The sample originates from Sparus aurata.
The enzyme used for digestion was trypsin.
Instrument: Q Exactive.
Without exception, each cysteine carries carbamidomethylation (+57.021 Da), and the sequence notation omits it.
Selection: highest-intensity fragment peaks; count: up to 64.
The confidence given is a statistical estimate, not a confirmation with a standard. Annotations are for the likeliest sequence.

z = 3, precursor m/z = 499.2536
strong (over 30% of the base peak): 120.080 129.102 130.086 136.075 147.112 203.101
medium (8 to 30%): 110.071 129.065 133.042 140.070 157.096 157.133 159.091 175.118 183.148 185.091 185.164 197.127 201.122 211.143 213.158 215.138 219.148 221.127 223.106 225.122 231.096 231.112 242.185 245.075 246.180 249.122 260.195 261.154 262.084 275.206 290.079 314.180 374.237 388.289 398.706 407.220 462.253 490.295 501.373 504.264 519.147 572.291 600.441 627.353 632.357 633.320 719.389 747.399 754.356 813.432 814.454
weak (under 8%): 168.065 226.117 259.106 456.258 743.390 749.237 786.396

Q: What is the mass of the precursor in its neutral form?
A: The m/z less the proton mass (1.00728), all multiplied by 3, is 1494.739 Da.

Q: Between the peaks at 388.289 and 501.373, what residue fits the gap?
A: Taking the difference yields 113.084, in agreement with leucine or isoleucine (L/I), residue mass 113.084.

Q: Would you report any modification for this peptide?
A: Nope.

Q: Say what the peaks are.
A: y1 +K (147.112), y2 +K (275.206), y3 +I (388.289), y4 +L (501.373), y5 +V (600.441), b2 +TE (231.096), b6 (749.237), y1-H2O (129.102), y1-NH3 (130.086), a2 (203.101), int CEND (519.147), immonium F (120.080), immonium C(cam) (133.042)

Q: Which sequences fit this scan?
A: TECENDFVLIKK
Confidence: confident, 99%
Other possibilities: none found

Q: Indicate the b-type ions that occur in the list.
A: b2 and b6.

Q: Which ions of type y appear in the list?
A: y1, y2, y3, y4 and y5.